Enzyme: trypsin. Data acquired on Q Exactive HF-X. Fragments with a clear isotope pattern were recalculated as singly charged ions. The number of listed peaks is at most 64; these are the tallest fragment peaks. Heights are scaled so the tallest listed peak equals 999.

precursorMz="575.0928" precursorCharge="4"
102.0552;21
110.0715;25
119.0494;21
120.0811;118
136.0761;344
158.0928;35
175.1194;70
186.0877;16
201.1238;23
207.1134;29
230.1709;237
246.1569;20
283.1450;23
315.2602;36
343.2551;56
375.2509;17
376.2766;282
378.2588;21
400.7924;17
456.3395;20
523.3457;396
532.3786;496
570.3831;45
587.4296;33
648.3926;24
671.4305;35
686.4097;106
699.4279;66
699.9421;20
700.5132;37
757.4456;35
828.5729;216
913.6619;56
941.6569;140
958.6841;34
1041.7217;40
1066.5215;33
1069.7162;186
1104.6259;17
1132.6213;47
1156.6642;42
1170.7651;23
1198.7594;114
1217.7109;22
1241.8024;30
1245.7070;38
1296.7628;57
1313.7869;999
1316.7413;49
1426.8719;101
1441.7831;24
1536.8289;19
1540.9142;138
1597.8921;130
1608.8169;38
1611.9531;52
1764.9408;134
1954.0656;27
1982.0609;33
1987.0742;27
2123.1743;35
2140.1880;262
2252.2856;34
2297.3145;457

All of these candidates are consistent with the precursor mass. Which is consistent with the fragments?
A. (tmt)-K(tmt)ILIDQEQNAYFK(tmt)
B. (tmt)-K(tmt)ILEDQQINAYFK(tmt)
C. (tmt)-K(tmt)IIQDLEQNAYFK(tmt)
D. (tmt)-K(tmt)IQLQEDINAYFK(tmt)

Answer: D

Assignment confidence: near certain, 99%
Assigned peaks: 1313.79 is b7 | 523.35 is y2 | 136.08 is imm Y | 376.28 is y1 | 230.17 is cleaved tag | 828.57 is b3 | 1069.72 is b5 | 941.66 is b4 | 1540.91 is b9 | 120.08 is imm F | 1198.76 is b6 | 686.41 is y3 | 1426.87 is b8 | 1296.76 is b7-NH3 | 913.66 is a4 | 1611.95 is b10 | 1041.72 is a5 | 700.51 is b2 | 757.45 is y4 | 158.09 is internal NA-CO | 587.43 is b1 | 648.39 is b7-H2O^2+ | 1170.77 is a6 | 102.06 is imm E | 186.09 is internal NA